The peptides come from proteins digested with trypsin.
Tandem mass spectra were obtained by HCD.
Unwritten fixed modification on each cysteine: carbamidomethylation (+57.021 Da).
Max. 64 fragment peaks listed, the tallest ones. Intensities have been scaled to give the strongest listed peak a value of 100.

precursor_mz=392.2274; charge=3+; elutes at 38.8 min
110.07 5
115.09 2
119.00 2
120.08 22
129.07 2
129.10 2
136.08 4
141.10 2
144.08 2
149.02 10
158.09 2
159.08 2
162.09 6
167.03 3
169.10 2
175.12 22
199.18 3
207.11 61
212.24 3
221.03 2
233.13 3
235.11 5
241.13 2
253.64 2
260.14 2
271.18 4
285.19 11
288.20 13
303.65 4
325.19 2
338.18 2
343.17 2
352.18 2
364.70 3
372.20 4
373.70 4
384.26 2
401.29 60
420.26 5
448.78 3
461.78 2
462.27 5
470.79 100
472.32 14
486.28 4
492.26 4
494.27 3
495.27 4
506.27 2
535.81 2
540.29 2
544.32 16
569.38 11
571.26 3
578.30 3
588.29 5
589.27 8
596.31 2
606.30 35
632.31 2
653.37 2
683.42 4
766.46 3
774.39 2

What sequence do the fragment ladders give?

With a charge of 3+, the precursor at m/z 392.2274 amounts to 1173.660 Da as a neutral molecule.

y series, read from the C-terminus, starting from water plus a proton (19.018):
y1 175.12: +156.10 = R
y2 288.20: +113.08 = L/I
y3 401.29: +113.09 = L/I
y4 472.32: +71.03 = A
y5 569.38: +97.06 = P
y6 683.42: +114.04 = N
The last y ion falls 491.25 short of MH+, which corresponds to an open gap

b series, N-terminal residue first, counted from a proton (1.007):
b2 235.11: +234.10 = a mass that would fit A + Y, or F + S, or H + P
b4 492.26: +257.15 = a mass that would fit E + K, or R + T
b5 606.30: +114.04 = N
b7 774.39: +168.09 = a mass that would fit A + P
Difference between MH+ less water and the last b ion: 382.27 = an open gap

Combined: <234.10><257.15>NPALLR. These steps give only the mass of each gap. L stands for leucine or isoleucine, which have the same mass.

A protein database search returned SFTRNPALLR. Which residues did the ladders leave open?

234.10: SF, 234.100 by calculation
257.15: TR, 257.149 by calculation
Total: 1173.662 Da calculated, 1173.660 Da from the precursor.

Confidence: 0.99
Explained peaks:
470.79 y8 2+
207.11 a2
401.29 y3
606.30 b5
175.12 y1
120.08 imm(F)
544.32 y9 2+
472.32 y4
288.20 y2
569.38 y5
285.19 y5 2+
589.27 b5-NH3
235.11 b2
588.29 b5-H2O
462.27 y8-NH3 2+
420.26 y7 2+
683.42 y6
303.65 b5 2+
372.20 int TRN
492.26 b4
271.18 y2-NH3
578.30 a5
774.39 b7
352.18 b6 2+
343.17 b6-H2O 2+
141.10 int PA-CO
158.09 y1-NH3
169.10 int PA
384.26 y3-NH3
461.78 y8-H2O 2+
535.81 y9-NH3 2+